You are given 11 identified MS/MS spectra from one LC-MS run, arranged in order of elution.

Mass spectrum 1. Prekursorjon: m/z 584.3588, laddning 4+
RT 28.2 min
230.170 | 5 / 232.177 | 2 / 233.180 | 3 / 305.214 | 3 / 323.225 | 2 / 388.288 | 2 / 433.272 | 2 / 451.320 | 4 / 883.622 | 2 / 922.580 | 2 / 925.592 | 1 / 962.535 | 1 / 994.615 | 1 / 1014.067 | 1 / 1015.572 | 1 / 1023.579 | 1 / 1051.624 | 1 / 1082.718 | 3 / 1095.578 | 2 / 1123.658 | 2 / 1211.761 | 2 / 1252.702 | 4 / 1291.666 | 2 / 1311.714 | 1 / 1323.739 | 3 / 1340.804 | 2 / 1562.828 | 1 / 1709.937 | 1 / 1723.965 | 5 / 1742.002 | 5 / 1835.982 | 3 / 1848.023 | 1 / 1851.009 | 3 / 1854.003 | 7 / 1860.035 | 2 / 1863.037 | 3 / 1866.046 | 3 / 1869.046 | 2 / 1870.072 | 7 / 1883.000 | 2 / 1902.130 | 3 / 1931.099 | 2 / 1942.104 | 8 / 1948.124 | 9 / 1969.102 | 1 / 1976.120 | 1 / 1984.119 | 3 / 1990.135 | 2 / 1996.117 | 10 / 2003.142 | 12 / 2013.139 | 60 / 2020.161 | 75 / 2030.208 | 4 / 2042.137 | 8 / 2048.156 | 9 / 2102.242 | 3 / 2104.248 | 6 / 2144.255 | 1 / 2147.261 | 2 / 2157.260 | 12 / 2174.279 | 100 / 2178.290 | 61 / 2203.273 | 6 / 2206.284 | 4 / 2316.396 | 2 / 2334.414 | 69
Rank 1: [TMTpro]-QK[TMTpro]EEEAQK[TMTpro]K[TMTpro]
Certainty: 0.90
Alternative assignments: none in contention
Mass error: +0.0 ppm; Explained intensity: 17%; Precursor neutral mass: 2333.406 Da
What each peak is: 2334.414 (parent); 1252.702 (b5); 451.320 (y1); 305.214 (tag ion); 1082.718 (y4); 1323.739 (b6); 433.272 (b1); 1340.804 (y6); 1211.761 (y5); 1123.658 (b4); 883.622 (y2); 994.615 (b3)

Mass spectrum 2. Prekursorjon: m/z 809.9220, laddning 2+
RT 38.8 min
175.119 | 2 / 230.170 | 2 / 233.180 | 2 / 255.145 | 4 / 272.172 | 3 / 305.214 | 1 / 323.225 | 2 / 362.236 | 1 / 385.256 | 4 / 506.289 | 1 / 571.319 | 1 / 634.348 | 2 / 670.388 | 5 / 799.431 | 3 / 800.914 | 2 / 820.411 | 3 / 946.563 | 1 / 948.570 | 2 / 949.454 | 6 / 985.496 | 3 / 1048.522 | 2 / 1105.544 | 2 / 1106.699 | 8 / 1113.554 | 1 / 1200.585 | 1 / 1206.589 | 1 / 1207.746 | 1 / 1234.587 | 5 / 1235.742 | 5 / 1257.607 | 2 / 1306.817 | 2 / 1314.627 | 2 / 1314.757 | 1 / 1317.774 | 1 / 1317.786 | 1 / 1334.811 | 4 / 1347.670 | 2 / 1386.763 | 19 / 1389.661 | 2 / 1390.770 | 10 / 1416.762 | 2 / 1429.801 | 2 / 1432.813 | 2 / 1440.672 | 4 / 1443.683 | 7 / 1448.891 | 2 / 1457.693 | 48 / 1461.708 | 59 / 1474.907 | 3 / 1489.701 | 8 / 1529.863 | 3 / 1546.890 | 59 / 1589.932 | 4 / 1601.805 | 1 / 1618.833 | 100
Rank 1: [TMTpro]-GGSQGEEVGELPR
Certainty: 0.90
Alternative assignments: none in contention
Mass error: +0.7 ppm; Explained intensity: 37%; Precursor neutral mass: 1617.829 Da
What each peak is: 1618.833 (parent); 949.454 (b7); 1234.587 (b10); 670.388 (y6); 385.256 (y3); 255.145 (y2-17); 799.431 (y7); 272.172 (y2); 820.411 (b6); 985.496 (y9); 1048.522 (b8); 800.914 (parent-18(2+)); 1257.607 (y12); 1105.544 (b9); 634.348 (b4); 175.119 (y1); 1347.670 (b11); 305.214 (tag ion); 571.319 (y5); 1113.554 (y10); 1200.585 (y11); 506.289 (b3); 362.236 (b1); 1206.589 (a10)

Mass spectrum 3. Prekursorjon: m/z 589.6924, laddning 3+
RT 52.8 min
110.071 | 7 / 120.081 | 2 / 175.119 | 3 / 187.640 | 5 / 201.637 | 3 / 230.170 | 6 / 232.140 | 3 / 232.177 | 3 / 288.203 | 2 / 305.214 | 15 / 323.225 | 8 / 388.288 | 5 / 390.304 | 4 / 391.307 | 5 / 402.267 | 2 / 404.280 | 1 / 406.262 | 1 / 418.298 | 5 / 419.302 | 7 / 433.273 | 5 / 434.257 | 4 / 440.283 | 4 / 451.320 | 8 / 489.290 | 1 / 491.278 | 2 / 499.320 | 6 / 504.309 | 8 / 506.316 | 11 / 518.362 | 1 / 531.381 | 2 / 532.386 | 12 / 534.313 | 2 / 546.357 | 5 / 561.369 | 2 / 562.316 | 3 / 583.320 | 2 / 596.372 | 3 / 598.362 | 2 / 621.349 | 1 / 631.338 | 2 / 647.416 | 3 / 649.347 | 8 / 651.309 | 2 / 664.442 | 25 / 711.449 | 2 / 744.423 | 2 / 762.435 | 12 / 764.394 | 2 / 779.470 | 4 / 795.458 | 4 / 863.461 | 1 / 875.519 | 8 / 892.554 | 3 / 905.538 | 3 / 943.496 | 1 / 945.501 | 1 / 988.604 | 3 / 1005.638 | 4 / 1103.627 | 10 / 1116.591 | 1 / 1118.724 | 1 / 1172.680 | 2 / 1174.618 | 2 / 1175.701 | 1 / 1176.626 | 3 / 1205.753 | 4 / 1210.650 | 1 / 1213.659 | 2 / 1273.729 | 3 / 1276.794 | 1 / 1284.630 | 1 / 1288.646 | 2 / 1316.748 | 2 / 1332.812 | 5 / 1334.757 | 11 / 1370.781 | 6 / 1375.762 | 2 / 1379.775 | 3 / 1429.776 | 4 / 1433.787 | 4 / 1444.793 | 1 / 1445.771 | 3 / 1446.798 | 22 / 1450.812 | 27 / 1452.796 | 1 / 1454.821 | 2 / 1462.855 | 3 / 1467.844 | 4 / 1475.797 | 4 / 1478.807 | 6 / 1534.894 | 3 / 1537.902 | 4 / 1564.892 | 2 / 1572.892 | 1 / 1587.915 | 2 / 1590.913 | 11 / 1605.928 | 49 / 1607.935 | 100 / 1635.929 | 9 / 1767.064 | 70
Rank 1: [TMTpro]-EGASILLDGRK[TMTpro]
Certainty: 0.99
Alternative assignments: none in contention
Mass error: +0.4 ppm; Explained intensity: 30%; Precursor neutral mass: 1766.055 Da
What each peak is: 1767.064 (parent); 664.442 (y3); 305.214 (tag ion); 762.435 (b5); 1103.627 (b8); 875.519 (b6); 649.347 (b4); 451.320 (y1); 779.470 (y4); 434.257 (b1); 1005.638 (y6); 1205.753 (y8); 647.416 (y3-17); 892.554 (y5); 988.604 (b7); 562.316 (b3); 1316.748 (b10); 631.338 (b4-18); 491.278 (b2); 744.423 (b5-18); 406.262 (a1); 621.349 (a4); 1276.794 (y9); 1118.724 (y7)

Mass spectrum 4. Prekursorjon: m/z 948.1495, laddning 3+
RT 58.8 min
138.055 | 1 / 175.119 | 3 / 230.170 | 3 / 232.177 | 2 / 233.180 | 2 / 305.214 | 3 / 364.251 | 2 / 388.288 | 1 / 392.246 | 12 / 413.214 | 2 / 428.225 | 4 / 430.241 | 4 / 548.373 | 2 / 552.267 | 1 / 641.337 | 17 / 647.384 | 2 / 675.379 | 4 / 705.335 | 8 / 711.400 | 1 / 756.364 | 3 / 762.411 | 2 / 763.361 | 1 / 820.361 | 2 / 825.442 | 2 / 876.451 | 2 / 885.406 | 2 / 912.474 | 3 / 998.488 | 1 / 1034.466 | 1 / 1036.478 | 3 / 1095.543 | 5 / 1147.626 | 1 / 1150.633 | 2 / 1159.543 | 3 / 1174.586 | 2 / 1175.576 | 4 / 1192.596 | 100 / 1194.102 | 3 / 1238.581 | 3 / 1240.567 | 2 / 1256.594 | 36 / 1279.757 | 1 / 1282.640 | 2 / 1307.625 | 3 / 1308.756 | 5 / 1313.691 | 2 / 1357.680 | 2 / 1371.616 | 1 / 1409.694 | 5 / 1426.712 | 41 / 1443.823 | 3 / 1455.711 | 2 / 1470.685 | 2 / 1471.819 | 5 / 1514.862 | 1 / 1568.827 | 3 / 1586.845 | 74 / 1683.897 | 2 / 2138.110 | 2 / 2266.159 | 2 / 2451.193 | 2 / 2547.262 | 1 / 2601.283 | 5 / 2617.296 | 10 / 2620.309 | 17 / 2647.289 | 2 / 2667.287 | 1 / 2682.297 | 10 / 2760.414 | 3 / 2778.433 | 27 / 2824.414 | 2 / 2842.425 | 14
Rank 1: [TMTpro]-SPWSNK[TMTpro]YDPPLEDGAM[Oxidation]PSAR
Certainty: 0.99
Alternative assignments: none in contention
Mass error: +0.5 ppm; Explained intensity: 66%; Precursor neutral mass: 2841.427 Da
What each peak is: 1192.596 (y12-64); 1586.845 (b8); 1256.594 (y12); 641.337 (y7-64); 2842.425 (parent); 392.246 (b1); 705.335 (y7); 1308.756 (b6); 1095.543 (y11-64); 1471.819 (b7); 430.241 (y4); 675.379 (b3); 756.364 (y8-64); 305.214 (tag ion); 1568.827 (b8-18); 1238.581 (y12-18); 175.119 (y1); 1307.625 (y13-64); 1443.823 (a7); 1159.543 (y11); 2138.110 (b13); 2451.193 (y19); 885.406 (y9-64); 364.251 (a1); 413.214 (y4-17); 876.451 (b5); 762.411 (b4); 825.442 (int NK[TMTpro]YD); 1470.685 (y14-64); 1683.897 (b9); 2266.159 (b15); 820.361 (y8); 647.384 (a3); 552.267 (int PPLED); 998.488 (y10-64); 1371.616 (y13); 711.400 (int K[TMTpro]YD)

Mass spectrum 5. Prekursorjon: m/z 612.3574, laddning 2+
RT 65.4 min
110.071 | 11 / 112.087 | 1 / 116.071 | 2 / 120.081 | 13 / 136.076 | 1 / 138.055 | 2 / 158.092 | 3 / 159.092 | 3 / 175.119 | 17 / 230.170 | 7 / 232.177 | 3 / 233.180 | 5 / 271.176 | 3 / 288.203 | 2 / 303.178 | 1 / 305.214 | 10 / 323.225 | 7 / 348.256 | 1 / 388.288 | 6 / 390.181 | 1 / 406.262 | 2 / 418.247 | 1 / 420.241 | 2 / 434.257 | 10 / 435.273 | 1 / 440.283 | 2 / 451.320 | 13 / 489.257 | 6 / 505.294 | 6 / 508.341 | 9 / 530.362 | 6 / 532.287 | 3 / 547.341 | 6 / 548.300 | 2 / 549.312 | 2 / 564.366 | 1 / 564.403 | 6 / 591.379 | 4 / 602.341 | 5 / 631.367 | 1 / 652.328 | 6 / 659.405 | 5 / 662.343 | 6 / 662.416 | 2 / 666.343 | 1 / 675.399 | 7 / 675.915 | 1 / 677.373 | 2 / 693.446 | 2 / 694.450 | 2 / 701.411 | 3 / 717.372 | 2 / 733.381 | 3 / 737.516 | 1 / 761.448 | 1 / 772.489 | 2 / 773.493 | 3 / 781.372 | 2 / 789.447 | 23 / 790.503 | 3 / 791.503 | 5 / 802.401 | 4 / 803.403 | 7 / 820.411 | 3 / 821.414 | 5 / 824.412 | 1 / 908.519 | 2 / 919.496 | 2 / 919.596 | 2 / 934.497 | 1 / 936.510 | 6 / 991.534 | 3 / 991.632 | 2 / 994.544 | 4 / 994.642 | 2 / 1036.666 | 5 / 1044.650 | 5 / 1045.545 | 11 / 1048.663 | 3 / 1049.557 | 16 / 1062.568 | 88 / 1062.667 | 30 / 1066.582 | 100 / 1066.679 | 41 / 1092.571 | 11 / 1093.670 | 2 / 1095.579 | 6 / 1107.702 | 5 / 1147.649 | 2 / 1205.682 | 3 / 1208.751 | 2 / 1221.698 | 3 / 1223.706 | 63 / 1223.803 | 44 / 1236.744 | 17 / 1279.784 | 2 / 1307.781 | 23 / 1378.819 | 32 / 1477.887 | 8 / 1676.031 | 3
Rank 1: [TMTpro]-ELQNFLR
Certainty: 0.90
Alternative assignments: none in contention
Mass error: +0.6 ppm; Explained intensity: 21%; Precursor neutral mass: 1222.700 Da
What each peak is: 1223.706 (parent); 789.447 (b4); 175.119 (y1); 120.081 (immonium F); 434.257 (b1); 305.214 (tag ion); 675.399 (b3); 936.510 (b5); 547.341 (b2); 532.287 (y4-17); 271.176 (y2-17); 158.092 (y1-17); 406.262 (a1); 908.519 (a5); 549.312 (y4); 677.373 (y5); 288.203 (y2); 112.087 (immonium R-17); 435.273 (y3); 418.247 (y3-17); 761.448 (a4)

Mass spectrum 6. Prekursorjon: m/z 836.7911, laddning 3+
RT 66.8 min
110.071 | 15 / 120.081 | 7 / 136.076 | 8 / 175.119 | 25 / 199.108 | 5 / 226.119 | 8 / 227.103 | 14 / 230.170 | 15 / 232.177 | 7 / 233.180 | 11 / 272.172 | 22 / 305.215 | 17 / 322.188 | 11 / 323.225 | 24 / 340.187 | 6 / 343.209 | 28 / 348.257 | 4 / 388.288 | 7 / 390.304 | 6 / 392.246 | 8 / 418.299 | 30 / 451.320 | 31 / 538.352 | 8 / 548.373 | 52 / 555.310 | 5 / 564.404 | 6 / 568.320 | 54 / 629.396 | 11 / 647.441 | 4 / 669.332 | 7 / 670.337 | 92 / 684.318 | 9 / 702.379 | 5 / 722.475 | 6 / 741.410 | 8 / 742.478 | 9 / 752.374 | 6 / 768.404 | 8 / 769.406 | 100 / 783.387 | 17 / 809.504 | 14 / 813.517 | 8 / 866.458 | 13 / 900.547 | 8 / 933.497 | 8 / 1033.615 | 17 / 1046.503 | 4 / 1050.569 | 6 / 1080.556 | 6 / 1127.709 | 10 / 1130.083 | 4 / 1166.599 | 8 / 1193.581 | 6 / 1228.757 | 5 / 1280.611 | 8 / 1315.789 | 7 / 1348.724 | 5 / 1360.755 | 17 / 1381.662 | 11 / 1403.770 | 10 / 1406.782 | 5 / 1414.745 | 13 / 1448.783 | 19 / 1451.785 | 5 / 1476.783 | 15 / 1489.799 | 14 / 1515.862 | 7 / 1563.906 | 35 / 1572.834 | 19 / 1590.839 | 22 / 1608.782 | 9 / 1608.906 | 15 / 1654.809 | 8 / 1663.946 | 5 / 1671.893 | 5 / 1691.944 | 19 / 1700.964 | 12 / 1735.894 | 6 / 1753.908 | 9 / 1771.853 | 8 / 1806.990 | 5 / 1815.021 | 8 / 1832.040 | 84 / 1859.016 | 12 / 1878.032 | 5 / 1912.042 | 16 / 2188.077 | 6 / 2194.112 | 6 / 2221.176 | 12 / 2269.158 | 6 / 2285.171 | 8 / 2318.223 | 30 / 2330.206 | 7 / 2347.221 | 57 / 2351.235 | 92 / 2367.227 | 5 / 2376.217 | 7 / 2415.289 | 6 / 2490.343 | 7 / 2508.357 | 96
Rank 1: [TMTpro]-K[TMTpro]YGGITSFENTAIEVDR
Certainty: 0.90
Alternative assignments: none in contention
Mass error: -0.1 ppm; Explained intensity: 15%; Precursor neutral mass: 2507.351 Da
What each peak is: 2508.357 (parent); 175.119 (y1); 305.215 (tag ion); 1381.662 (y12); 1127.709 (b5); 1608.782 (y15); 136.076 (immonium Y); 1771.853 (y16); 1280.611 (y11); 1315.789 (b7); 120.081 (immonium F); 1193.581 (y10); 1878.032 (b12); 702.379 (y6); 1806.990 (b11); 1228.757 (b6); 1046.503 (y9)

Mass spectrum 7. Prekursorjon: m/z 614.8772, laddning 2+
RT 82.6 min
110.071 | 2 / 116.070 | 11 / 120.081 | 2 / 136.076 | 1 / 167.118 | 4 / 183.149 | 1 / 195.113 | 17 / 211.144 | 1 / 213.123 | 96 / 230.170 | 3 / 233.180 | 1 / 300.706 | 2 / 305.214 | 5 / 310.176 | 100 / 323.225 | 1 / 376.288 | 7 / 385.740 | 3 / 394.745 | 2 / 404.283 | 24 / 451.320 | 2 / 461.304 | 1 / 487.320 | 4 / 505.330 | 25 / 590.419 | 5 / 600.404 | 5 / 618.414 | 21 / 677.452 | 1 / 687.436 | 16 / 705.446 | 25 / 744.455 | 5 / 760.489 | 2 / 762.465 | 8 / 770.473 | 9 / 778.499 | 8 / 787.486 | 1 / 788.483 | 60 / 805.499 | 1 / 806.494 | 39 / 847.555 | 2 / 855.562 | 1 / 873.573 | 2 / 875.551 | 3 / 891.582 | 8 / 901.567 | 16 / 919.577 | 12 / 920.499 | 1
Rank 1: [TMTpro]-VTISTLPPP
Certainty: 0.99
Alternative assignments: none in contention
Mass error: -0.1 ppm; Explained intensity: 89%; Precursor neutral mass: 1227.740 Da
What each peak is: 310.176 (y3); 213.123 (y2); 788.483 (b5-18); 806.494 (b5); 705.446 (b4); 505.330 (b2); 404.283 (b1); 618.414 (b3); 195.113 (y2-18); 901.567 (b6-18); 687.436 (b4-18); 919.577 (b6); 116.070 (y1); 891.582 (a6); 778.499 (a5); 376.288 (a1); 600.404 (b3-18); 305.214 (tag ion); 590.419 (a3); 487.320 (b2-18); 183.149 (int LP-28); 677.452 (a4); 211.144 (int LP)

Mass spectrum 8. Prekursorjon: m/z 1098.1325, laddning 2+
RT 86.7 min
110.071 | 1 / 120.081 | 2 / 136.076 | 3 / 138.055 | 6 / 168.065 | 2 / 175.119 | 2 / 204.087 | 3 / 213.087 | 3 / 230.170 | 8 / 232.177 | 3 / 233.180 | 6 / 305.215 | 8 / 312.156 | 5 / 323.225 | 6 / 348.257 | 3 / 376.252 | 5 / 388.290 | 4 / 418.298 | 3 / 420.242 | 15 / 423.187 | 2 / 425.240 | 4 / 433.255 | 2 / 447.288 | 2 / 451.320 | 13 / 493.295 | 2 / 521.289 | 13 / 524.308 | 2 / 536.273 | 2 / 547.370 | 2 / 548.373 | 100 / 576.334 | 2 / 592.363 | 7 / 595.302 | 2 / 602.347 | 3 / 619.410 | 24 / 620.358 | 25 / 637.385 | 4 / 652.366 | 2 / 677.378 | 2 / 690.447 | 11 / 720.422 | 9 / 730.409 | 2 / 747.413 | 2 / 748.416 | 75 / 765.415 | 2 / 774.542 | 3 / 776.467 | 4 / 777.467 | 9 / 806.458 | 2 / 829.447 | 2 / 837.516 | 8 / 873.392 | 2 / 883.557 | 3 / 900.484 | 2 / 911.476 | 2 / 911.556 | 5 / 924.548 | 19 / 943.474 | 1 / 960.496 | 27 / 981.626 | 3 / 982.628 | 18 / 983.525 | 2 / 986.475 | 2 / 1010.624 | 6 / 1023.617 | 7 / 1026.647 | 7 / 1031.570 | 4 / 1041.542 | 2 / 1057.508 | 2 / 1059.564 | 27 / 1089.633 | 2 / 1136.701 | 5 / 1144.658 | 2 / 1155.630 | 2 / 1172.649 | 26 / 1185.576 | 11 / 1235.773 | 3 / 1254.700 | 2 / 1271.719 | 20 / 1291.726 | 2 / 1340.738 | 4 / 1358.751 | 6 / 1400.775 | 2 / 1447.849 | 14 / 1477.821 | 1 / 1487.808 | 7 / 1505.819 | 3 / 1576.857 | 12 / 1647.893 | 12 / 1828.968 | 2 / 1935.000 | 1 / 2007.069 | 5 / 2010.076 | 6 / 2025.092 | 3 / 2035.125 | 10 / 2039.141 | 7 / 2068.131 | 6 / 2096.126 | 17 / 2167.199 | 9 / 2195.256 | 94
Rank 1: [TMTpro]-DTVQPDVLVSFAAPK[TMTpro]
Certainty: 0.99
Alternative assignments: none in contention
Mass error: +0.4 ppm; Explained intensity: 73%; Precursor neutral mass: 2194.250 Da
What each peak is: 548.373 (y2); 2195.256 (parent); 748.416 (b4); 960.496 (b6); 1059.564 (b7); 1172.649 (b8); 620.358 (b3); 619.410 (y3); 1271.719 (b9); 924.548 (y6); 420.242 (b1); 1447.849 (y11); 521.289 (b2); 451.320 (y1); 1576.857 (b12); 1647.893 (b13); 690.447 (y4); 720.422 (a4); 305.215 (tag ion); 837.516 (y5); 1487.808 (b11-18); 592.363 (a3); 1023.617 (y7); 1358.751 (b10); 1136.701 (y8); 312.156 (int PDV); 1340.738 (b10-18); 425.240 (int PDVL); 1031.570 (a7); 1235.773 (y9); 1505.819 (b11); 602.347 (b3-18); 213.087 (int PD); 730.409 (b4-18); 524.308 (int PDVLV); 120.081 (immonium F); 1254.700 (b9-17); 493.295 (a2); 1144.658 (a8); 1155.630 (b8-17); 943.474 (b6-17); 1477.821 (a11)

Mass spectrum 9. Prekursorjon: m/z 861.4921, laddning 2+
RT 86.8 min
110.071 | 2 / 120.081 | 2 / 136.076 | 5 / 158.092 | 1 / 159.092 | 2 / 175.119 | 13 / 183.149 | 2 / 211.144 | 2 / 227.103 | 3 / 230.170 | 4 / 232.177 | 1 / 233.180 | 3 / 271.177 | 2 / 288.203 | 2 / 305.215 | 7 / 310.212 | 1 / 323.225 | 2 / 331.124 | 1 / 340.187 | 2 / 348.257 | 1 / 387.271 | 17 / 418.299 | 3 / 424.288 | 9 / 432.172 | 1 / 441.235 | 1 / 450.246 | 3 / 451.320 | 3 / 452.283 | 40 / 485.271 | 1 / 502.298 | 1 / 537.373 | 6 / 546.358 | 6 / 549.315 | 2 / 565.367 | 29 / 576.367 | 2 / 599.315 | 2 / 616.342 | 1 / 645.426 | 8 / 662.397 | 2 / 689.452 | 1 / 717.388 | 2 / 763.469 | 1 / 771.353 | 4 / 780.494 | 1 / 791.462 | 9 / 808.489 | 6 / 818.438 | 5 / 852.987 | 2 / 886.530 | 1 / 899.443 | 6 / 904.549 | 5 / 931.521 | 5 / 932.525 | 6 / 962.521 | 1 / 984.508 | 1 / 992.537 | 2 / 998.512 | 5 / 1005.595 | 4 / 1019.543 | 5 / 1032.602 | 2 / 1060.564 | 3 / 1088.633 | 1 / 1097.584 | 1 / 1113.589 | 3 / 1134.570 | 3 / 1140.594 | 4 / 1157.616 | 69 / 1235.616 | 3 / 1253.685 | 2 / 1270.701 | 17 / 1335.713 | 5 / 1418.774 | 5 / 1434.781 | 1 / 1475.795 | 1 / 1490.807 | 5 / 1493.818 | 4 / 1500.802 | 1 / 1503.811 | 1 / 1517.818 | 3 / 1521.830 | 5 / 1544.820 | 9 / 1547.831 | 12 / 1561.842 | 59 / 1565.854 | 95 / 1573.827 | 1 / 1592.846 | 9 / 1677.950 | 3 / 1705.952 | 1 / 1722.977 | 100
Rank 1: [TMTpro]-FIPEITTNDVLR
Certainty: 0.99
Alternative assignments: none in contention
Mass error: +0.7 ppm; Explained intensity: 40%; Precursor neutral mass: 1720.970 Da
What each peak is: 1157.616 (y10); 452.283 (b1); 565.367 (b2); 1270.701 (y11); 387.271 (y3); 175.119 (y1); 791.462 (b4); 424.288 (a1); 305.215 (tag ion); 537.373 (a2); 904.549 (b5); 818.438 (y7); 1335.713 (b9); 931.521 (y8); 1140.594 (y10-17); 1005.595 (b6); 1060.564 (y9); 120.081 (immonium F); 717.388 (y6); 340.187 (int IPE); 271.177 (y2-17); 852.987 (parent-17(2+)); 599.315 (y5-17); 288.203 (y2); 1253.685 (y11-17); 432.172 (int TTND); 158.092 (y1-17); 331.124 (int TND); 886.530 (b5-18); 616.342 (y5); 1088.633 (b7-18); 502.298 (y4); 1434.781 (b10); 763.469 (a4); 485.271 (y4-17); 441.235 (int PEIT)

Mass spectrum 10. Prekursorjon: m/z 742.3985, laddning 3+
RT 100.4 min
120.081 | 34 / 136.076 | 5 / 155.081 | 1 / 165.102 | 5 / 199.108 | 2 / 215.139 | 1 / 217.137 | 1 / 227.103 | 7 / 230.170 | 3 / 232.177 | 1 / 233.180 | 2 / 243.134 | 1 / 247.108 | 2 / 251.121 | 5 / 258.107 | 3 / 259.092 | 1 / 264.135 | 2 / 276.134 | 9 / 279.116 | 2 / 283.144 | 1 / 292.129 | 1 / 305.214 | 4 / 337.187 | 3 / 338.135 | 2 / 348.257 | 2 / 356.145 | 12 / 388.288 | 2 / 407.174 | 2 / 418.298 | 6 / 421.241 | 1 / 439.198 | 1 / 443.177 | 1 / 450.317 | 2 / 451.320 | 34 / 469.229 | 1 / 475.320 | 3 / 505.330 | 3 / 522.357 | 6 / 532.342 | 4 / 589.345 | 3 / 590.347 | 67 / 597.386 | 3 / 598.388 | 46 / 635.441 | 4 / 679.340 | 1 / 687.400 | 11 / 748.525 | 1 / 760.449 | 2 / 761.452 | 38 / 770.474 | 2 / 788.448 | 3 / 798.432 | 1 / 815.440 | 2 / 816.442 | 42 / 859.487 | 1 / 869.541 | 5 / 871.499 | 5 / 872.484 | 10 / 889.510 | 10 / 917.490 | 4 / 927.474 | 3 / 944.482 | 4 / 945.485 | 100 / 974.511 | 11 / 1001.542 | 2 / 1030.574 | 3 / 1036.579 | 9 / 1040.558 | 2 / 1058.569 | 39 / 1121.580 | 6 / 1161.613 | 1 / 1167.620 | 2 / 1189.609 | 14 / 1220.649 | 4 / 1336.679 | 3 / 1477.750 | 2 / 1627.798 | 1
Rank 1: [TMTpro]-LGDPEELMFQYFK[TMTpro]
Certainty: 0.99
Alternative assignments: none in contention
Mass error: +0.1 ppm; Explained intensity: 85%; Precursor neutral mass: 2224.174 Da
What each peak is: 945.485 (b6); 590.347 (b3); 598.388 (y2); 816.442 (b5); 1058.569 (b7); 761.452 (y3); 451.320 (y1); 120.081 (immonium F); 1189.609 (b8); 356.145 (int PEE); 687.400 (b4); 889.510 (y4); 872.484 (y4-17); 276.134 (int FQ); 1036.579 (y5); 227.103 (int PE); 418.298 (b1); 136.076 (immonium Y); 251.121 (int MF-28); 871.499 (y4-18); 917.490 (a6); 305.214 (tag ion); 1030.574 (a7); 927.474 (b6-18); 788.448 (a5); 1336.679 (b9); 475.320 (b2); 279.116 (int MF); 1167.620 (y6); 338.135 (int PEE-18); 264.135 (int QY-28); 407.174 (int MFQ); 199.108 (int PE-28); 1040.558 (b7-18); 259.092 (int EE); 439.198 (int FQY); 1161.613 (a8); 798.432 (b5-18); 215.139 (int EL-28); 1627.798 (b11); 292.129 (int QY); 469.229 (int PEEL); 243.134 (int EL)

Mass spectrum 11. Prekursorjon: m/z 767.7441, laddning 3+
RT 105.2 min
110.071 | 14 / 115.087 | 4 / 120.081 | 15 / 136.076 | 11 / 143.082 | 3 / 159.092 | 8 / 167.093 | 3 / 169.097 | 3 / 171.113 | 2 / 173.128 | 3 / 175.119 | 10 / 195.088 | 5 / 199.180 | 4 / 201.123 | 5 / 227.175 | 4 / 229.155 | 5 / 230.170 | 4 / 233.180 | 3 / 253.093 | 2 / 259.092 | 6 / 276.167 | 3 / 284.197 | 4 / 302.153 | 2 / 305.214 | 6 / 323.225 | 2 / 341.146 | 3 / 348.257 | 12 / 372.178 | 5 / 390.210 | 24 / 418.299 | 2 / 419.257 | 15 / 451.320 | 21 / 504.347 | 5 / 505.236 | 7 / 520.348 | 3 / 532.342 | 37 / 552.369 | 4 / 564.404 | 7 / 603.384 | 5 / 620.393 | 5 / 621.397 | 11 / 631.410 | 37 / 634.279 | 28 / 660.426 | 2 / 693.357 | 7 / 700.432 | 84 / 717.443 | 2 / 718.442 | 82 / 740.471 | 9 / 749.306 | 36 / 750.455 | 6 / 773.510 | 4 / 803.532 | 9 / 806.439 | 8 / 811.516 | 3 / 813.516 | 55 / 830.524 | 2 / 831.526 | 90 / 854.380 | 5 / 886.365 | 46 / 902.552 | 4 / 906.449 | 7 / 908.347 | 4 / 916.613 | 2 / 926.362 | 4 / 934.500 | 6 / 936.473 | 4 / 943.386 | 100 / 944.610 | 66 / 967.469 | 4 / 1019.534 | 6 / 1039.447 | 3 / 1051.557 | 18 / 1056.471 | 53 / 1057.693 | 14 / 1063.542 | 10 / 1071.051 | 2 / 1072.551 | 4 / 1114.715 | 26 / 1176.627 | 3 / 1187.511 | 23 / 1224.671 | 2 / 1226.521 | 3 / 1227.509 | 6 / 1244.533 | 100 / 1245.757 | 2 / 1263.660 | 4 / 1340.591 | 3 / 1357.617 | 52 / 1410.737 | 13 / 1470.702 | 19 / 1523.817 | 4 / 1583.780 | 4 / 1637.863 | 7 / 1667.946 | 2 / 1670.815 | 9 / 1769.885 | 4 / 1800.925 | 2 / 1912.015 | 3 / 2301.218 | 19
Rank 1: [TMTpro]-NIVSLLLGMLGHDEDNTR
Certainty: 0.99
Alternative assignments: none in contention
Mass error: -0.6 ppm; Explained intensity: 80%; Precursor neutral mass: 2300.210 Da
What each peak is: 943.386 (y8); 1244.533 (y11); 831.526 (b5); 700.432 (b4-18); 718.442 (b4); 944.610 (b6); 813.516 (b5-18); 1056.471 (y9); 1357.617 (y12); 886.365 (y7); 532.342 (b2); 631.410 (b3); 749.306 (y6); 634.279 (y5); 1114.715 (b8); 390.210 (y3); 1187.511 (y10); 1470.702 (y13); 2301.218 (parent); 419.257 (b1); 110.071 (immonium H); 1057.693 (b7); 175.119 (y1); 1670.815 (y15); 803.532 (a5); 505.236 (y4); 305.214 (tag ion); 1227.509 (y11-17); 504.347 (a2); 195.088 (int GH); 201.123 (int SL); 199.180 (int LL-28); 1769.885 (y16); 926.362 (y8-17); 1583.780 (y14); 284.197 (int LLG); 227.175 (int LL); 1912.015 (b15); 167.093 (int GH-28); 173.128 (int SL-28); 1226.521 (y11-18); 1039.447 (y9-17); 1340.591 (y12-17); 276.167 (y2); 1245.757 (b9); 1667.946 (b13); 916.613 (a6); 253.093 (int HD); 171.113 (int LG); 302.153 (int LGM)

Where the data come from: Source species: Rattus norvegicus. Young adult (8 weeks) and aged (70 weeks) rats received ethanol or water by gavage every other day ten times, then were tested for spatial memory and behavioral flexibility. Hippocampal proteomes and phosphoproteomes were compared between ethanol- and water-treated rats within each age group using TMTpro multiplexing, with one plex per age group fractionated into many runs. The sample: material: hippocampus; time: aged (70 weeks old at start); tmt mix: ethanol gavage and water gavage rats; fraction: 6. Enzymatic digestion was performed using trypsin. Which instrument? Q Exactive HF.